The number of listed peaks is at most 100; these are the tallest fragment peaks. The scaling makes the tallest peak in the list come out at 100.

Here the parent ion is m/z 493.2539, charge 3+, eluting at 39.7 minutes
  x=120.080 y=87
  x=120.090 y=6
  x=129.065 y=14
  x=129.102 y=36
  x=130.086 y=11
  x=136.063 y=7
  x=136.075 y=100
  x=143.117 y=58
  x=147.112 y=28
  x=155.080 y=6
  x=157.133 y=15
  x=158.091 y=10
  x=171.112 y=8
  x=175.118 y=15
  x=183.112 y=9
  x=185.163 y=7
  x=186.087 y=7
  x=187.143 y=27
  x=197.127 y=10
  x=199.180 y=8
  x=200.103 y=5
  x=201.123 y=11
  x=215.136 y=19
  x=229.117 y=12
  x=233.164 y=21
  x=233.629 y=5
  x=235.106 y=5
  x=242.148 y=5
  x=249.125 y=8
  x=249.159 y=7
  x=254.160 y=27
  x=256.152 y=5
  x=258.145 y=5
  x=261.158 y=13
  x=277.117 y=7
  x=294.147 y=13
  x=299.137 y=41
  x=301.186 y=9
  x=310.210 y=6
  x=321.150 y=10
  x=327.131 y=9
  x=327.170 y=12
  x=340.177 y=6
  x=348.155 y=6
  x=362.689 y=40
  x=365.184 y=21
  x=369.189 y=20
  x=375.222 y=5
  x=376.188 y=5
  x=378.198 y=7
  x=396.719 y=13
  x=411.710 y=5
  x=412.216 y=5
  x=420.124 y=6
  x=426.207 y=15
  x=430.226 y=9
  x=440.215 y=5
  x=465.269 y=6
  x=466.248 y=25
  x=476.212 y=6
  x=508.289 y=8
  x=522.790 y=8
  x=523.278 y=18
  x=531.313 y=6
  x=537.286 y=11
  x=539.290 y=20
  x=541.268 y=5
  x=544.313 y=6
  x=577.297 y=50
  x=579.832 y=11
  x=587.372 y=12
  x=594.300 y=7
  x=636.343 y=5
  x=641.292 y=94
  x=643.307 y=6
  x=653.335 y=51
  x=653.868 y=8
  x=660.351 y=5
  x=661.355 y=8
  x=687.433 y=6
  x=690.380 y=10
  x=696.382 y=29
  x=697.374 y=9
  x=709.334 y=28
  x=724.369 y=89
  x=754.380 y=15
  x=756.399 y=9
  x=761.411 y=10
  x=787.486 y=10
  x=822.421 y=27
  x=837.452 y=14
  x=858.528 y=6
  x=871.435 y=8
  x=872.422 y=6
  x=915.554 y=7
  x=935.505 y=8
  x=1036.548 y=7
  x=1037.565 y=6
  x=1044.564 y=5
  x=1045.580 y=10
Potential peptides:
#1 RPN(deam)GLNAIFEAM(ox)K, probability 99%
Chemical formula: C64H104N18O20S
Error: +0.3 ppm
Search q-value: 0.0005
Source protein: glutamine synthetase (gln-5, Q9XVU2)
Protein's organism: Caenorhabditis elegans
Fragment matches: {"imm. F": 120.080, "y_1-H2O": 129.102, "y_1-NH3": 130.086, "y_1": 147.112, "b_2": 254.160, "y_2-NH3": 277.117, "y_2": 294.147, "y_3-CH4SO": 301.186, "y_5 2+": 321.150, "b_6 2+": 327.170, "y_3-NH3": 348.155, "b_7 2+": 362.689, "y_3": 365.184, "b_3": 369.189, "b_4": 426.207, "y_4-CH4SO": 430.226, "y_4-H2O": 476.212, "b_5": 539.290, "y_5-CH4SO": 577.297, "y_5": 641.292, "b_6": 653.335, "y_6-CH4SO": 690.380, "b_7": 724.369, "y_6": 754.380, "y_7-CH4SO": 761.411, "b_8": 837.452}

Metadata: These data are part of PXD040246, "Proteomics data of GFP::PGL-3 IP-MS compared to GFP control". The sample was prepared from Caenorhabditis elegans. Recorded for this sample: material: embryos; treatment: heat stress (26 °C); extract: GFP-Trap immunoprecipitation. Digestion enzyme: trypsin. Setup: Orbitrap Exploris 480, HCD.